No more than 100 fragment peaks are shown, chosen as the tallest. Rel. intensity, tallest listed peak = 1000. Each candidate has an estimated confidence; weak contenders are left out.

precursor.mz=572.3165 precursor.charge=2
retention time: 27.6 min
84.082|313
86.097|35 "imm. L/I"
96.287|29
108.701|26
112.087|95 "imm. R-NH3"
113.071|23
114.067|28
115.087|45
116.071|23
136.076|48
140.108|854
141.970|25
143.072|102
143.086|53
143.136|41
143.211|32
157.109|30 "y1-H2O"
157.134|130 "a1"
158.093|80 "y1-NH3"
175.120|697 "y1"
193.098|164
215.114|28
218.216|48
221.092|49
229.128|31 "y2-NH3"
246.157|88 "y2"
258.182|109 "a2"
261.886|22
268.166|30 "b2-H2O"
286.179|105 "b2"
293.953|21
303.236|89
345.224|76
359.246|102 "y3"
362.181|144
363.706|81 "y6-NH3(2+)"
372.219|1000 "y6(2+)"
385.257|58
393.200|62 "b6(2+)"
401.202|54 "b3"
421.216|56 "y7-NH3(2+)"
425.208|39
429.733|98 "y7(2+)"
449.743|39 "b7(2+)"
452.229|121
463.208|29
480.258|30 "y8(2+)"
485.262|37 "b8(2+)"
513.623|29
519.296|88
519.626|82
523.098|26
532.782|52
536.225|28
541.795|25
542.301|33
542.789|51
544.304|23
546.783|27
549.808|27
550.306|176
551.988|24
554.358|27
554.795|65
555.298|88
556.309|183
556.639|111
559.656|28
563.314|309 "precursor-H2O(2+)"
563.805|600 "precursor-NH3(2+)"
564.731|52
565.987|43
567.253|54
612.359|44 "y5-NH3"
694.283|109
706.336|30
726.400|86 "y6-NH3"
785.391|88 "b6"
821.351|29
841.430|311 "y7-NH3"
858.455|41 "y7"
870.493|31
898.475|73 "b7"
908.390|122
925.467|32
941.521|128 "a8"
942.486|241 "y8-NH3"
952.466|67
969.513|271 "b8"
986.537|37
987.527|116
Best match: K(prop)TDNNRIAR - good
Calculated mass: 1142.6156 Da
Precursor error: +2.5 ppm
Share of listed intensity explained: 54%
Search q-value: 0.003
Species: Homo sapiens
Neutral mass: 1142.618 Da
Stretches of unproven order: N4-R6

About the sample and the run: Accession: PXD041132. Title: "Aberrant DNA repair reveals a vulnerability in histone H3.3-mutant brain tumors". Organism of origin: Homo sapiens. Conditions of this sample: strain: U2OS; material: cells (histone gel bands from total extract). Peptides were produced with trypsin as the protease. The mass spectrometer used was Q Exactive HF, with HCD as the fragmentation method.